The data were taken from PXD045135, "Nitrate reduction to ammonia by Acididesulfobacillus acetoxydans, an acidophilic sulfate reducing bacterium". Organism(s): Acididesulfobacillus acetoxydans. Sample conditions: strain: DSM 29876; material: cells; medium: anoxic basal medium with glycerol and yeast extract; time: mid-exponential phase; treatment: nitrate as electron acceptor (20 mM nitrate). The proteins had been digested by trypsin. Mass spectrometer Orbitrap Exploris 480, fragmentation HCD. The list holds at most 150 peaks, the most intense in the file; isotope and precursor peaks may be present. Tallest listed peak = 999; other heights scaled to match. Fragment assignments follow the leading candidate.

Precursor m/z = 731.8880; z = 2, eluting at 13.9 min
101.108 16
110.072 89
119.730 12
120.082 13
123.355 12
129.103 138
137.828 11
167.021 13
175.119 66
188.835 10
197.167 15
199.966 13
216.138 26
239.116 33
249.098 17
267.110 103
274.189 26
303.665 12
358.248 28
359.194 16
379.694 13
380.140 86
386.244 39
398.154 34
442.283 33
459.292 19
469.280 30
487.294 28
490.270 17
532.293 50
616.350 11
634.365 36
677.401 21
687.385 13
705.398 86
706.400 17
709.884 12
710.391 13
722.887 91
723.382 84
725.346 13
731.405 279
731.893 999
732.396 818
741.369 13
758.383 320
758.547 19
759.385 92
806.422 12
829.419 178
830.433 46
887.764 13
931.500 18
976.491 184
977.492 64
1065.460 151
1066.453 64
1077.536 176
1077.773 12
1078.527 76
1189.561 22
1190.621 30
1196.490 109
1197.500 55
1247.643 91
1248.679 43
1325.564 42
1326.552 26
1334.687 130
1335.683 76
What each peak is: 175.12 is y1 +R, 532.29 is y5, 758.38 is y7 +PE, 379.69 is y7^2+, 829.42 is y8 +A, 976.49 is y9 +F, 1077.54 is y10 +T, 1190.62 is y11 +L, 1247.64 is y12 +G, 1334.69 is y13 +S, 216.14 is b2 +KS, 386.24 is b4 +GL, 487.29 is b5 +T, 634.37 is b6 +F, 705.40 is b7 +A, 931.50 is b9 +PE, 741.37 is y7-17, 469.28 is b5-18, 616.35 is b6-18, 687.39 is b7-18, 101.11 is a1, 358.25 is a4, 459.29 is a5, 677.40 is a7, 722.89 is parent-18^2+, 731.89 is parent^2+, 359.19 is internal SGLT, 120.08 is immonium F, 706.40 is b7 isotope, 732.40 is parent^2+ isotope, 759.39 is y7 isotope, 977.49 is y9 isotope, 1335.68 is y13 isotope
Best candidate: KSGLTFAPEAGTQR
Confidence in the match: very high
Mods: none
Precursor mass error: +2.6 ppm
Share of listed intensity explained: 68%